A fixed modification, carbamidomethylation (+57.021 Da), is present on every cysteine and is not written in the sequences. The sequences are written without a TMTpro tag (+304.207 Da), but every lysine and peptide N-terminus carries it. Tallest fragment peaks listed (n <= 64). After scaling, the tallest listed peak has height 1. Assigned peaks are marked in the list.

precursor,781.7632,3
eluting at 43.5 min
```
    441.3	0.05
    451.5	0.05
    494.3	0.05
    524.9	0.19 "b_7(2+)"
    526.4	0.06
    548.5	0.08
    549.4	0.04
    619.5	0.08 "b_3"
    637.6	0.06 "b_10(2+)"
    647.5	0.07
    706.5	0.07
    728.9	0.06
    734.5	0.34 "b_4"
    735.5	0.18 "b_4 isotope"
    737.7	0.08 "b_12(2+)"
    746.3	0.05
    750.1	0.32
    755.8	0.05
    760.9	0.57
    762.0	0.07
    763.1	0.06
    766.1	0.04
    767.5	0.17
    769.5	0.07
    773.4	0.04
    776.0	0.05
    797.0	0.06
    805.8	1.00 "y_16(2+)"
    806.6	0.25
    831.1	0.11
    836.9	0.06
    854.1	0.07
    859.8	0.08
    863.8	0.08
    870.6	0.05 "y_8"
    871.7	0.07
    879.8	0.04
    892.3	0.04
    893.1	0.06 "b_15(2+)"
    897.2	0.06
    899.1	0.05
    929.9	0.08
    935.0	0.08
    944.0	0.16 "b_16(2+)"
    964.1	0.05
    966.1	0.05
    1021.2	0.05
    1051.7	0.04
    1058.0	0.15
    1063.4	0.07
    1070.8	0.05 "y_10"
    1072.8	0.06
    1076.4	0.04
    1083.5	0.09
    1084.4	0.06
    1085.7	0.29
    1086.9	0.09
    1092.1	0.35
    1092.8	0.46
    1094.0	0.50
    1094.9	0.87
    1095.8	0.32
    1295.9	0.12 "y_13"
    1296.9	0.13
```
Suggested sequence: NSLDASRPAGLSPTLTPGER
Posterior probability: 95%
Alternatives: n/a
Mods: only the fixed ones | Monoisotopic mass: 2342.2515 Da | Error: +6.9 ppm | Explained intensity: 26% | Bonds covered: 7 of 19 | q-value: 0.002 | Protein: Transcription cofactor vestigial-like protein 4 (VGLL4, Q14135) | Protein's organism: Homo sapiens | Order not fixed by the main ion series: N1-L3, A5-R7, P8-G10, L11-S12, P13-L15, P17-R20

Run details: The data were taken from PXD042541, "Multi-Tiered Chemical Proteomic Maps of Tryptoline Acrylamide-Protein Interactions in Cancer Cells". The sample was taken from Homo sapiens. Proteins were digested with trypsin. Ions fragmented via CID. The fragment scans are low resolution (about ±0.5 m/z).